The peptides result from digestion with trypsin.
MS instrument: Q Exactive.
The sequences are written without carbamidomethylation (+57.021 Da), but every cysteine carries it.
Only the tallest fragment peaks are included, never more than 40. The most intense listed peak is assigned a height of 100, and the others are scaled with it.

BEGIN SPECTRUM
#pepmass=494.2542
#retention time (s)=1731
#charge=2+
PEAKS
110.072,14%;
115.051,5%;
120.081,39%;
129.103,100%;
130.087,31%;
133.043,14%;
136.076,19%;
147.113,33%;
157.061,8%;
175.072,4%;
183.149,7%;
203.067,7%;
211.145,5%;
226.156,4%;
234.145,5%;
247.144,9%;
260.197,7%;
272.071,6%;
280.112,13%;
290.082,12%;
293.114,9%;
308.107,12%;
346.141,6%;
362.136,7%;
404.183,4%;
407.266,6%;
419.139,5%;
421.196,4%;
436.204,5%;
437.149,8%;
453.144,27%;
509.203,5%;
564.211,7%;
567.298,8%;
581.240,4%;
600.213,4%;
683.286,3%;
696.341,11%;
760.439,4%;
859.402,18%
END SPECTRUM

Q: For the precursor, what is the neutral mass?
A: Mass (neutral) 986.494 Da, computed as (m/z − 1.00728) × 2.

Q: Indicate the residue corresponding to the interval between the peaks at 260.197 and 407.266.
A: Gap of 147.069 observed, consistent with residue mass 147.068 for phenylalanine (F).

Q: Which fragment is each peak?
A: 129.10 -> y1-H2O+; 120.08 -> immonium F; 147.11 -> y1+; 130.09 -> y1-NH3+; 453.14 -> internal YEC; 136.08 -> immonium Y; 859.40 -> y6+; 133.04 -> immonium C(cam); 696.34 -> y5+; 567.30 -> y4+; 437.15 -> internal ECF; 260.20 -> y2+; 564.21 -> b4-NH3+; 407.27 -> y3+; 419.14 -> internal ECF-H2O; 581.24 -> b4+; 421.20 -> b6++; 600.21 -> internal YECF; 404.18 -> b3-NH3+

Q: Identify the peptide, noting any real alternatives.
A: KYECFIK
Probability correct: 99%

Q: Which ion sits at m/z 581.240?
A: Ion: b4+. m/z: 581.240. Corresponds to the first 4 residues (KYEC), charge 1+.

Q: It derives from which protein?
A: NAD-dependent epimerase/dehydratase domain-containing protein (HMPREF9195_00877, A0AA87NRU9, Treponema medium), residues 199 to 205.

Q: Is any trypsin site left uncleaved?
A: The enzyme failed to cut after K1, giving a count of 1.

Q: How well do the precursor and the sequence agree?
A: Calculated m/z 494.2520 implies an error of +4.4 ppm.